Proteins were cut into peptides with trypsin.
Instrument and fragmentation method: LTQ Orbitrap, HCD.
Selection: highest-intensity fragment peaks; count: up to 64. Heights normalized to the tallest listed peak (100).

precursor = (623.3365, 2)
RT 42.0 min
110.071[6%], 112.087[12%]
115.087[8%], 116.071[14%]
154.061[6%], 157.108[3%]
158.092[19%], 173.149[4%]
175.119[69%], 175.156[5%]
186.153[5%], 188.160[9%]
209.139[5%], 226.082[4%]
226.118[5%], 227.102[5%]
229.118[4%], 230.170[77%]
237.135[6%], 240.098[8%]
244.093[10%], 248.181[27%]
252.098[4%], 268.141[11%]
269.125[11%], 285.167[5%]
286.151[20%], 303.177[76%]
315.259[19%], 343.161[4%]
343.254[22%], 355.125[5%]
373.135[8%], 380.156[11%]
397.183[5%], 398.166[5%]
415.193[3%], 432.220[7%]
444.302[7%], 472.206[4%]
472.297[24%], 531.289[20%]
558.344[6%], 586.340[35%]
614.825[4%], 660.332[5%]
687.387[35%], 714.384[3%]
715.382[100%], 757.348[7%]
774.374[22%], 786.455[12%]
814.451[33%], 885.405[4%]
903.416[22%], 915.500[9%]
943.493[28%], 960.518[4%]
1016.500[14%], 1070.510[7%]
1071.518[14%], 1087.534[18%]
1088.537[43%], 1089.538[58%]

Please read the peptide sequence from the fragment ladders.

Since the precursor at m/z 623.3365 has charge 2+, its neutral mass is 1244.658 Da.

From the C-terminus, the y series, with water plus one proton (19.018) as its origin:
y1 175.119: +156.101 = R
y2 303.177: +128.058 = Q
y3 432.220: +129.043 = E
y4 531.289: +99.069 = V
y5 660.332: +129.043 = E
y6 774.374: +114.042 = N
y7 903.416: +129.042 = E
What is left from the last y ion to MH+: 342.25 = L/I with the terminal +229.16

Beginning at a proton (1.007), read the b ions from the N-terminus:
b1 343.254: +342.247 = L/I with the terminal +229.16
b2 472.297: +129.043 = E
b3 586.340: +114.043 = N
b4 715.382: +129.042 = E
b5 814.451: +99.069 = V
b6 943.493: +129.042 = E
Step from the final b ion to the whole peptide (MH+ - H2O): 284.16 = possibly Q + R (order not shown)

The match is [TMT6plex]-LENEVEQR (calculated mass 1244.656 Da). Telling L from I takes more than these masses.

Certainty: 99%
What each peak is:
ion	m/z
imm(R-NH3)	112.087
y1-H2O	157.108
y1-NH3	158.092
y1	175.119
int(EN-H2O)	226.082
int(EV)	229.118
whole tag	230.170
int(EN)	244.093
y2-H2O	285.167
y2-NH3	286.151
y2	303.177
a1	315.259
int(NEV)	343.161
b1	343.254
int(ENE-H2O)	355.125
int(ENE)	373.135
y3-NH3	415.193
y3	432.220
a2	444.302
int(ENEV)	472.206
b2	472.297
y4	531.289
a3	558.344
b3	586.340
p-NH3²⁺	614.825
y5	660.332
a4	687.387
b4	715.382
y6-NH3	757.348
y6	774.374
a5	786.455
b5	814.451
y7-H2O	885.405
y7	903.416
a6	915.500
b6	943.493